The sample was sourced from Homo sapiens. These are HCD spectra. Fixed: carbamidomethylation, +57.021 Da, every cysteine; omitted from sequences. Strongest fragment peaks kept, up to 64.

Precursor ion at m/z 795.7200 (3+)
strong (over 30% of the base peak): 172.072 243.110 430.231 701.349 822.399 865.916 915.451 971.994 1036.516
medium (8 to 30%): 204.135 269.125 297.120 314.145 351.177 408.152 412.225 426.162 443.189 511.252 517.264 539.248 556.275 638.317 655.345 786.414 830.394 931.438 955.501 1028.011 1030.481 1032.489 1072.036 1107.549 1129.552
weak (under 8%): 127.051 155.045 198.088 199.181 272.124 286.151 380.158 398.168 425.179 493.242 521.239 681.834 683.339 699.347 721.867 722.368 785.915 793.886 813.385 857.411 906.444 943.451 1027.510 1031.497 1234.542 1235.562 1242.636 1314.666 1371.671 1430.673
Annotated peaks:
y2: 204.14
y4: 430.23
y5: 517.26
y7: 701.35
y7 2+: 351.18
y8: 830.39
y9: 931.44
y10: 1032.49
y12: 1234.54
y14: 1430.67
y15 2+: 793.89
y16 2+: 822.40
y17 2+: 865.92
y18 2+: 915.45
y19 2+: 971.99
y20 2+: 1036.52
y21 2+: 1072.04
y22 2+: 1107.55
b2: 172.07
b3: 243.11
b4: 314.15
b5: 443.19
b6: 556.28
b7: 655.35
b10: 955.50
y4-H2O: 412.23
y7-H2O: 683.34
y17-NH3 2+: 857.41
y18-H2O 2+: 906.44
y20-H2O 2+: 1027.51
y20-NH3 2+: 1028.01
b2-NH3: 155.05
b4-NH3: 297.12
b5-H2O: 425.18
b5-NH3: 426.16
b6-NH3: 539.25
b7-NH3: 638.32
a4: 286.15
internal-AAE: 272.12
ID: GNAAELVSGRPVSDTTEPSSPEGK
Probability correct: 0.90
PTMs: none
Elemental formula: C98H161N29O40
Monoisotopic mass: 2384.1456 Da
Mass error: -3.1 ppm
Explained intensity: 84%
Bond coverage: 17 of 23
Order taken from the database: G1-N2, P11-V12, S13-D14, P18-S19, P21-E22, G23-K24